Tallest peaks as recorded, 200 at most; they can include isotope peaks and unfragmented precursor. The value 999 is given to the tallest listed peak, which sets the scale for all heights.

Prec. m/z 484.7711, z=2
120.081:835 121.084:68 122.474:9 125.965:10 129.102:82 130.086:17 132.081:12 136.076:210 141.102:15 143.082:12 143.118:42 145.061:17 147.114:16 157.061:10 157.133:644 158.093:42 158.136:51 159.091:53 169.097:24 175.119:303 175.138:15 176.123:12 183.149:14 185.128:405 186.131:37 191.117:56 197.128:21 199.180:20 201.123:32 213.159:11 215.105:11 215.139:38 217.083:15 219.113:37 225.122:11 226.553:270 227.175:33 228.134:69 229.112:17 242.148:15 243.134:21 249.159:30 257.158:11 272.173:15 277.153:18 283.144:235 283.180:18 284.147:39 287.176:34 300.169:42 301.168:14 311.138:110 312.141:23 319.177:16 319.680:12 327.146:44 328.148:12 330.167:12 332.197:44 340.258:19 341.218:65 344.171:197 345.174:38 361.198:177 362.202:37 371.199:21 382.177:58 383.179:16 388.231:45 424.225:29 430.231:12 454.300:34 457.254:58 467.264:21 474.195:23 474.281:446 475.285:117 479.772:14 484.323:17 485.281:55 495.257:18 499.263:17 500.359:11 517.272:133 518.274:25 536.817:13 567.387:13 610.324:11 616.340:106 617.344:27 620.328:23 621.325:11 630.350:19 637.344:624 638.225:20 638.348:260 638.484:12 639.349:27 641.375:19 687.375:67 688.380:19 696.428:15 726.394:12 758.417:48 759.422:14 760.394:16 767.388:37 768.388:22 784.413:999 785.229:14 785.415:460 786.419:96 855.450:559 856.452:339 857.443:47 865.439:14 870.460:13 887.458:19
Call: LAFYIWR
Estimated confidence: 99%
Formula: C50H69N11O9; Precursor error: -0.3 ppm; Share of listed intensity explained: 79%; Bonds covered: 6 of 6; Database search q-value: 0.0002; Organism: Fervidobacterium pennivorans; Measured neutral mass: 967.528 Da; Residues the ladder does not order: none
Explained peaks: 784.413 -> y5, 120.081 -> imm(F), 157.133 -> a2, 637.344 -> y4, 855.450 -> y6, 785.415 -> y5 isotope, 474.281 -> y3, 185.128 -> b2, 856.452 -> y6 isotope, 175.119 -> y1, 638.348 -> y4 isotope, 283.144 -> int FY-CO, 136.076 -> imm(Y), 344.171 -> y2-NH3, 361.198 -> y2, 475.285 -> y3 isotope, 311.138 -> int FY, 786.419 -> y5 2nd isotope, 121.084 -> imm(F) isotope, 382.177 -> int AFY, 457.254 -> y3-NH3, 191.117 -> int AF-CO, 159.091 -> imm(W), 158.136 -> a2 isotope, 332.197 -> b3, 300.169 -> int IW, 158.093 -> y1-NH3, 284.147 -> int FY-CO isotope, 345.174 -> y2-NH3 isotope, 362.202 -> y2 isotope, 767.388 -> y5-NH3, 186.131 -> b2 isotope, 219.113 -> int AF, 249.159 -> int YI-CO, 424.225 -> int FYI, 639.349 -> y4 2nd isotope, 312.141 -> int FY isotope, 768.388 -> y5-NH3 isotope, 467.264 -> a4, 277.153 -> int YI, 495.257 -> b4, 319.177 -> y4^2, 383.179 -> int AFY isotope, 272.173 -> int IW-CO, 319.680 -> y4^2 isotope, 176.123 -> y1 isotope

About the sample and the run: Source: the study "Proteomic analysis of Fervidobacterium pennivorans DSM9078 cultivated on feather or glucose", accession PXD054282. Sample: Fervidobacterium pennivorans DSM 9078. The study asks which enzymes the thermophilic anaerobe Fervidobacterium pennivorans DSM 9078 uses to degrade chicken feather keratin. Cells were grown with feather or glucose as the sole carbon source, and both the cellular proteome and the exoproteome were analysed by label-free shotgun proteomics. The sample: strain: DSM 9078; genome: CP003260. Proteins were cut into peptides with trypsin. The data come from Orbitrap Exploris 480.